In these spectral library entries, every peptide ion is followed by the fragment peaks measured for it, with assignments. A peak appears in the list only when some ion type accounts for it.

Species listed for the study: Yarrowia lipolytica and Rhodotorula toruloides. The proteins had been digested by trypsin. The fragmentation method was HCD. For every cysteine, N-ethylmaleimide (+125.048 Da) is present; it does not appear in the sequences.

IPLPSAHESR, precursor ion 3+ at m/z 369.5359
{110.070, 32} Imm-H
{157.096, 36} internal PS-CO
{167.080, 20} internal PS-H2O
{175.118, 29} y1
{183.148, 510} a2
{185.091, 42} internal PS
{211.143, 131} b2
{238.117, 35} internal PSA-H2O
{256.128, 19} internal PSA
{262.150, 99} y2
{264.628, 63} y4^2+
{300.147, 58} y5^2+
{331.841, 102} y9^3+
{334.658, 22} y6-H2O^2+
{343.663, 122} y6^2+
{383.184, 49} y7-H2O^2+
{391.193, 74} y3
{392.190, 999} y7^2+
{439.726, 13} y8-H2O^2+
{448.732, 88} y8^2+
{497.261, 17} y9^2+
{522.229, 31} internal PSAHE
{528.251, 106} y4
{599.288, 125} y5
{668.308, 20} y6-H2O
{686.320, 288} y6
{765.365, 24} y7-H2O
{766.348, 22} y7-NH3
{783.372, 594} y7
{896.457, 25} y8
How sure: firm